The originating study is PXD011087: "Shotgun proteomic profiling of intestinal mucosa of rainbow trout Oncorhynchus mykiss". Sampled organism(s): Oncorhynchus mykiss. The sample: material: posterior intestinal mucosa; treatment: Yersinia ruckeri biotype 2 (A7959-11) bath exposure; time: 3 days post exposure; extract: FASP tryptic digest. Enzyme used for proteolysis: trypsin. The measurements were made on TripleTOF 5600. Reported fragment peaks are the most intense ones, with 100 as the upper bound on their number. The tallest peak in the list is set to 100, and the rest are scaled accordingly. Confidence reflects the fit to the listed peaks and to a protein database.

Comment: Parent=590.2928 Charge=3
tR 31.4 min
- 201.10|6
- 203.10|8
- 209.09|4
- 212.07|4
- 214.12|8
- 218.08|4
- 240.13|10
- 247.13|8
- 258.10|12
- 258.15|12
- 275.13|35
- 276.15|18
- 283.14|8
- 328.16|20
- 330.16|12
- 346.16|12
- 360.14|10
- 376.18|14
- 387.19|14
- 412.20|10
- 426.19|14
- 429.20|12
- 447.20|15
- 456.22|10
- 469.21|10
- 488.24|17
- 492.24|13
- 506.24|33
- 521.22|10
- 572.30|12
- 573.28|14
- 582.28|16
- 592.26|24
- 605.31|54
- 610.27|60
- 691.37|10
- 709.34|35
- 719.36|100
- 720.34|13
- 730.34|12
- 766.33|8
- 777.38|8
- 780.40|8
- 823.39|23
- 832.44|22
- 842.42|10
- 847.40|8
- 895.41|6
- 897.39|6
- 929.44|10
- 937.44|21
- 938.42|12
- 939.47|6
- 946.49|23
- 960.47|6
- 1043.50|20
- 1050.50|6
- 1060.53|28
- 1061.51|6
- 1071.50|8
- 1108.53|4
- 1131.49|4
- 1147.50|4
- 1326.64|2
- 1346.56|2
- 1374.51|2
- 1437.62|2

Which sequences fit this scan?
1. HHATYVNNLNVTEEK 99%

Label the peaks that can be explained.
203.10 y3++
247.13 a2
258.15 y2-H2O
275.13 b2
276.15 y2
328.16 b3-H2O
346.16 b3
360.14 int(TEE)
387.19 y3-H2O
412.20 b7++
429.20 b4-H2O
456.22 int(NNLN)
488.24 y4-H2O
506.24 y4
582.28 a5
592.26 b5-H2O
605.31 y5
610.27 b5
709.34 b6
719.36 y6
823.39 b7
832.44 y7
937.44 b8
946.49 y8
1043.50 y9-NH3
1050.50 b9
1060.53 y9

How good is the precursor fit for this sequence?
Expected m/z 590.2919; deviation +1.4 ppm.

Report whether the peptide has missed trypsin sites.
The peptide contains none.

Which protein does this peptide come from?
Superoxide dismutase (sod2, A0A8C7RMG6), residues 58 to 72.

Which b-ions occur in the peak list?
b2, b3, b5, b6, b7, b8 and b9.